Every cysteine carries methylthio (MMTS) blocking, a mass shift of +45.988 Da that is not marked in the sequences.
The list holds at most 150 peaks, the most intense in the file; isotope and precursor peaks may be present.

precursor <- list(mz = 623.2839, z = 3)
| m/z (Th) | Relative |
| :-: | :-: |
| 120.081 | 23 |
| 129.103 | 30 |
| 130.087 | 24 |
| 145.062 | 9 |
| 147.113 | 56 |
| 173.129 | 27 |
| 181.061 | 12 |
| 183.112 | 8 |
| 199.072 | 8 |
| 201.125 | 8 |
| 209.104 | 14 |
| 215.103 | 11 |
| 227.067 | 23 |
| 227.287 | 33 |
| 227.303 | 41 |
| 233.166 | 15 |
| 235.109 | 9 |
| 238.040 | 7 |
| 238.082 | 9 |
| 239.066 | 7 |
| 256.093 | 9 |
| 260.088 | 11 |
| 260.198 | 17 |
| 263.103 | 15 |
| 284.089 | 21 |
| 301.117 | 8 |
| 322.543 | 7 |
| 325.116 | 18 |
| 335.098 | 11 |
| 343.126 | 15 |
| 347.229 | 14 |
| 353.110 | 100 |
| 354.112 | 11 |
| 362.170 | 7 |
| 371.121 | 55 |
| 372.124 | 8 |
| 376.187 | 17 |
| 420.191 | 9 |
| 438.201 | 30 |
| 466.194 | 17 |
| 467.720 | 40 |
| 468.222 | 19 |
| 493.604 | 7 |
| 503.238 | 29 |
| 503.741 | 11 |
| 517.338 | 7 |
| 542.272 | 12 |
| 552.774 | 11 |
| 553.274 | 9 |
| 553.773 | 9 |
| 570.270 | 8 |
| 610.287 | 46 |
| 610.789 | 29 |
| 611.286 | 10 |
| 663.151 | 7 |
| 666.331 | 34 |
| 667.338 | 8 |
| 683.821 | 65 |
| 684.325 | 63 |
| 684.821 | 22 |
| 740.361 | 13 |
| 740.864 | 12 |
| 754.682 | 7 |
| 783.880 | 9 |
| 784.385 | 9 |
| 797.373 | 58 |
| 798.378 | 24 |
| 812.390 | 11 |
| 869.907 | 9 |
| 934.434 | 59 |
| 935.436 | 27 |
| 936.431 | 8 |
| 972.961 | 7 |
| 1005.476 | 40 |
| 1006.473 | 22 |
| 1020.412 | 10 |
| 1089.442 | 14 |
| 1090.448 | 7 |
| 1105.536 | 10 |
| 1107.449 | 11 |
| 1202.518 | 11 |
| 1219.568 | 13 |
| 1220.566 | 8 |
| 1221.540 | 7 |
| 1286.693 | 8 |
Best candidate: EN[Deamidated]GSLFDVAHMCGLSLK (confidence 98%)
Mods: deamidation on N2; Chemical formula: C79H126N20O26S3; Calculated monoisotopic mass: 1866.8314 Da; Error: -0.8 ppm; Matched intensity: 65%; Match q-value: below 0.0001; Neutral mass: 1866.830 Da; Order not shown by the fragments: G13-L14
Peak labels: 683.821 y12 2+, 684.325 y12 2+ iso1, 797.373 y7, 147.113 y1, 371.121 b4-H2O, 610.287 y11 2+, 1005.476 y9, 467.720 y8 2+, 666.331 y6, 129.103 y1-H2O, 503.238 y9 2+, 610.789 y11 2+ iso1, 173.129 internal SL-CO, 130.087 y1-NH3, 798.378 y7 iso1, 227.067 b2-H2O, 120.081 imm. F, 1006.473 y9 iso1, 684.821 y12 2+ iso2, 284.089 b3-H2O, 468.222 y8 2+ iso1, 260.198 y2, 376.187 internal LFD, 263.103 internal FD, 209.104 internal AH, 347.229 y3, 740.361 y13 2+, 1219.568 y11, 740.864 y13 2+ iso1, 1202.518 b11, 812.390 y15 2+, 260.088 internal N[Deamidated]GS, 215.103 internal DV, 552.774 y10 2+, 503.741 y9 2+ iso1, 611.286 y11 2+ iso2, 783.880 y14 2+, 145.062 internal GS, 869.907 y16 2+, 784.385 y14 2+ iso1, 553.274 y10 2+ iso1, 553.773 y10 2+ iso2, 235.109 internal FD-CO, 667.338 y6 iso1, 201.125 internal SL, 183.112 internal SL-H2O, 1220.566 y11 iso1, 372.124 b4-H2O iso1, 362.170 internal FDV, 517.338 y5

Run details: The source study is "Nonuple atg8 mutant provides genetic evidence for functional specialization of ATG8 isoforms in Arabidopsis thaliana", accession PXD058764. This one is from Arabidopsis thaliana. Sample details: strain: Col-0; material: seedlings, 7-day-old; extract: streptavidin pull-down of biotinylated proteins, on-bead trypsin digest. The digest was prepared with trypsin. The instrument was Orbitrap Exploris 480, and the fragmentation method was HCD.